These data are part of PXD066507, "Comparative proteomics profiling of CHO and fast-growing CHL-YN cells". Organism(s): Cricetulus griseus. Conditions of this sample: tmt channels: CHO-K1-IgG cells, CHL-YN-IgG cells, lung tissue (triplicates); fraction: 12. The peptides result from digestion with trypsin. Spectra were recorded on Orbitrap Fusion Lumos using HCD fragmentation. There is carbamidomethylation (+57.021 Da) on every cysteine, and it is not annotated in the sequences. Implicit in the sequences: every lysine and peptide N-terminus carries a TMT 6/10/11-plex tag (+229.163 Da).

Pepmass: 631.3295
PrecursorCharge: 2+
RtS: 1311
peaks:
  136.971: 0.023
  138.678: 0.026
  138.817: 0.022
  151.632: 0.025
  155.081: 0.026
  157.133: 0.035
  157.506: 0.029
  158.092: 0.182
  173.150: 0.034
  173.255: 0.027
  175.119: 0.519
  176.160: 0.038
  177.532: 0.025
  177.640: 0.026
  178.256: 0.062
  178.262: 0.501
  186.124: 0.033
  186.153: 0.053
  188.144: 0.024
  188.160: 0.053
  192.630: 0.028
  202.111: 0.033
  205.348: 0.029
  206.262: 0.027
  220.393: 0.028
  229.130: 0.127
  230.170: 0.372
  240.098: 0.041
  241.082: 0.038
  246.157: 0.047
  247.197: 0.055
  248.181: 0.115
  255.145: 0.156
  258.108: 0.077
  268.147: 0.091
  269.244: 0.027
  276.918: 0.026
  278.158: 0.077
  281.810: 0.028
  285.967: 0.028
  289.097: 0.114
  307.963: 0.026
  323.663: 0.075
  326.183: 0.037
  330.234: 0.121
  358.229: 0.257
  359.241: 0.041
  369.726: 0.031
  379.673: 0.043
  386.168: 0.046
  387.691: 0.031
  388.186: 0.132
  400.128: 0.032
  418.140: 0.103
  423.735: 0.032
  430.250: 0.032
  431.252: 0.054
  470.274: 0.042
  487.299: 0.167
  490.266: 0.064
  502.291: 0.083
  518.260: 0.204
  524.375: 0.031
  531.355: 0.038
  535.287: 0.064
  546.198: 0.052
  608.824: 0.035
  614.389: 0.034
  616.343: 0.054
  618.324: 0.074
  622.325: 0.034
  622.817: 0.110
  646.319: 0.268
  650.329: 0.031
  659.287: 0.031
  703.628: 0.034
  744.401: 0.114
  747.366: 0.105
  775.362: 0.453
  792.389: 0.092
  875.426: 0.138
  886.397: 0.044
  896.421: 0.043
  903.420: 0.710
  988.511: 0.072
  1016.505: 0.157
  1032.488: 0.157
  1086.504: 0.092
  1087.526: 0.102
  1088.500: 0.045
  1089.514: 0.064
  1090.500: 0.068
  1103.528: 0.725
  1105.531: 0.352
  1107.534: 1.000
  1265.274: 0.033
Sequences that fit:
1. QCQEQIAR, 0.99
Molecular formula: C48[13C]4H89N16[15N]O17S | Intensity explained: 45% | Bond coverage: 7 of 7 | Source protein: Mitochondrial potassium channel ATP-binding subunit (Abcb8, G3HB70) | Taxon: Cricetulus griseus | Observed mass: 1260.644 Da | Order not fixed by the main ion series: none
Matched peaks: 158.092 is y1-NH3; 175.119 is y1; 229.130 is y2-NH3; 230.170 is tag ion; 246.157 is y2; 330.234 is a1; 358.229 is b1; 359.241 is y3; 386.168 is int(QEQ); 400.128 is int(CQE-H2O); 418.140 is int(CQE); 470.274 is y4-NH3; 487.299 is y4; 490.266 is a2; 518.260 is b2; 546.198 is int(CQEQ); 616.343 is y5; 618.324 is a3; 622.325 is parent-H2O^2+; 622.817 is parent-NH3^2+; 646.319 is b3; 744.401 is y6; 747.366 is a4; 775.362 is b4; 875.426 is a5; 886.397 is b5-NH3; 903.420 is b5; 988.511 is a6; 1016.505 is b6